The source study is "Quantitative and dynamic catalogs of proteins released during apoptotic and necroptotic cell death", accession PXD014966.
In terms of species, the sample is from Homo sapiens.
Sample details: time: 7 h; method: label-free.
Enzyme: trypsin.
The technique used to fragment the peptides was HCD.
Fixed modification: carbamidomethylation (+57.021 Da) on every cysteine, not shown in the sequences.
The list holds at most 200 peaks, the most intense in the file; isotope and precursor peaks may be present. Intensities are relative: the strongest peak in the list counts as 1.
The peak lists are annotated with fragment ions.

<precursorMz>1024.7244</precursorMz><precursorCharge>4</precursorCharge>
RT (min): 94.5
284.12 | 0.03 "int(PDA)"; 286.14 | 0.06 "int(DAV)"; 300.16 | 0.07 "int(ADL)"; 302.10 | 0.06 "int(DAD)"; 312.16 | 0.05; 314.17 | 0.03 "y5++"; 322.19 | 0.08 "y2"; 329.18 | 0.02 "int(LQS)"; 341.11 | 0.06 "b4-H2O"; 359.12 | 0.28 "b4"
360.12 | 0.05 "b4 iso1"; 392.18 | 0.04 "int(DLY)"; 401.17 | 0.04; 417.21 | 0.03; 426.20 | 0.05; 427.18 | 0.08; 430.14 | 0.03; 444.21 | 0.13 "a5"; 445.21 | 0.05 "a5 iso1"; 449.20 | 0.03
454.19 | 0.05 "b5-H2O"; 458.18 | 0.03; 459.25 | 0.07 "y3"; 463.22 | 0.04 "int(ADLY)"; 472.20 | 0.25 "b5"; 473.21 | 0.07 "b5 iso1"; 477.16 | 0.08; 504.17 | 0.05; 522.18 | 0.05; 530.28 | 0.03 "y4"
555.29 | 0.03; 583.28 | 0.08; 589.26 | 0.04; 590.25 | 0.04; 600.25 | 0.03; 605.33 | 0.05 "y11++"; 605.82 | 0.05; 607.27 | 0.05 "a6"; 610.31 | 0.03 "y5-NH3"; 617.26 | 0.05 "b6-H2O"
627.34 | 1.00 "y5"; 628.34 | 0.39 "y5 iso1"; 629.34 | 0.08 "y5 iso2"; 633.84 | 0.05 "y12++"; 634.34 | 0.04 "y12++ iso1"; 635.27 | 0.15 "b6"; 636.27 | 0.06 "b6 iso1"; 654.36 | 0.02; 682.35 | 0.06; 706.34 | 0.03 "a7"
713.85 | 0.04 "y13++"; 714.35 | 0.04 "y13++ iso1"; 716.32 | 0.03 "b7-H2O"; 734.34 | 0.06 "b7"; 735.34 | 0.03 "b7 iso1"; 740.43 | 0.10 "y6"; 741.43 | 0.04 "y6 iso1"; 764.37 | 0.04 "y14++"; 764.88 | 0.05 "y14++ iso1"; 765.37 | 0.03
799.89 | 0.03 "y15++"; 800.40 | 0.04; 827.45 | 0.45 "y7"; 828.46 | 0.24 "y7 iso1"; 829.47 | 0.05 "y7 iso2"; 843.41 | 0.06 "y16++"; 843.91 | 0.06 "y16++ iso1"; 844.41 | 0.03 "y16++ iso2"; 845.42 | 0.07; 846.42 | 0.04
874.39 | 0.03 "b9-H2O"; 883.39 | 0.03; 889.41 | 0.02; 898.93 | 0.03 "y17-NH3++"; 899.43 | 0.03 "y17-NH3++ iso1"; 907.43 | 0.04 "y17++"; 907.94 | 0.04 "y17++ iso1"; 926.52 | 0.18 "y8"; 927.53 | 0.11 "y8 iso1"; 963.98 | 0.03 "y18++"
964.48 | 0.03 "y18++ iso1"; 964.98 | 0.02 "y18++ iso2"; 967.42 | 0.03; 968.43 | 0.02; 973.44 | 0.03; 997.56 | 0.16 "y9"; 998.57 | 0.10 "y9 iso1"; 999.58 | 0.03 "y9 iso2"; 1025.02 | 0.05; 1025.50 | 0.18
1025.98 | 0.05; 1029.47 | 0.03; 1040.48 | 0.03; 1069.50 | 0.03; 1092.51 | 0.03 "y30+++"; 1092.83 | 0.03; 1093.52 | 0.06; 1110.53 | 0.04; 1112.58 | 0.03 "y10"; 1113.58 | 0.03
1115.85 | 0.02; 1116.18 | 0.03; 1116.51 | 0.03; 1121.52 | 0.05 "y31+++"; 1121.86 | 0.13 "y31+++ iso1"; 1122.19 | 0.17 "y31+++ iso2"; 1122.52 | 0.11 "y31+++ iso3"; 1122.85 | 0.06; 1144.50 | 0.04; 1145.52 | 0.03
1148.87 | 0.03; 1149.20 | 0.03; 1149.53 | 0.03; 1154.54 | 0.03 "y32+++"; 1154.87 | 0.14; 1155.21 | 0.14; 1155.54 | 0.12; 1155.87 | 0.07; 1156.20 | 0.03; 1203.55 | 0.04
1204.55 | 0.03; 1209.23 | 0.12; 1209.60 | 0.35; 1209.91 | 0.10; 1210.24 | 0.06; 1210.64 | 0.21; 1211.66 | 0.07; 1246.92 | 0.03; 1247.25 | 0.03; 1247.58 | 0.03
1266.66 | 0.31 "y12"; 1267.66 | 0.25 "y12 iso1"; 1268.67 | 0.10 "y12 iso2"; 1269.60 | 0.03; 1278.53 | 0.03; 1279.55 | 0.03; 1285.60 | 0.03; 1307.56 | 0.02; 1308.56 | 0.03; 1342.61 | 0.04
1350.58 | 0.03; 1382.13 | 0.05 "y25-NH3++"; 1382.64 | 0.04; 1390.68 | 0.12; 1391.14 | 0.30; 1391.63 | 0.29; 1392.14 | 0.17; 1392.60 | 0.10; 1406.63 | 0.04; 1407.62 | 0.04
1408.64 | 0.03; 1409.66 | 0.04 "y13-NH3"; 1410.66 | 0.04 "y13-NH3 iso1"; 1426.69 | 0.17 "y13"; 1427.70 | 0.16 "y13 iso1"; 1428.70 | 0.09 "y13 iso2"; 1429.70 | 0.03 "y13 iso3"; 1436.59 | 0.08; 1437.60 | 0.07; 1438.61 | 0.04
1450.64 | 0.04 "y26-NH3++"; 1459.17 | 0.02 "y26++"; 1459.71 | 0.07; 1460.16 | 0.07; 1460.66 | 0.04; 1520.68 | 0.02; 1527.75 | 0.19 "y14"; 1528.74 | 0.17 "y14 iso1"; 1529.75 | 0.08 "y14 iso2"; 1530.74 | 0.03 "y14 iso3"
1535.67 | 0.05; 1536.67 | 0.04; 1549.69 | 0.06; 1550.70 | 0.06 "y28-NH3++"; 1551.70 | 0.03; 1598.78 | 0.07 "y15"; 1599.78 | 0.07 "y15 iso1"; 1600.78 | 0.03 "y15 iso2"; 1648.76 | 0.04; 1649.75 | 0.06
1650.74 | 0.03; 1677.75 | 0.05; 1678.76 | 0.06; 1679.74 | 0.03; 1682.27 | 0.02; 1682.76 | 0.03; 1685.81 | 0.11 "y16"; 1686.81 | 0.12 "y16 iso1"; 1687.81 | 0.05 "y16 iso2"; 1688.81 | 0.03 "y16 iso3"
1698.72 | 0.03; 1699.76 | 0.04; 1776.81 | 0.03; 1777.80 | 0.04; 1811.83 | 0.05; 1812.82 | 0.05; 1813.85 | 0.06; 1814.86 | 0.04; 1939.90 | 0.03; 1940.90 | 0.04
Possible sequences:
  GDADLYVSASSLHPSFDDYELQSATCGPDAVSIPAHFR | 99%
PTMs: only the fixed ones
Elemental formula: C179H263N47O62S
Share of listed intensity explained: 58%
Bond coverage: 23 of 37
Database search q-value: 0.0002
Protein: UPF0669 protein C6orf120 (C6orf120, Q7Z4R8)
Species: Homo sapiens
Order not shown by the fragments: G1-D4, A9-L12, H13-E20, F37-R38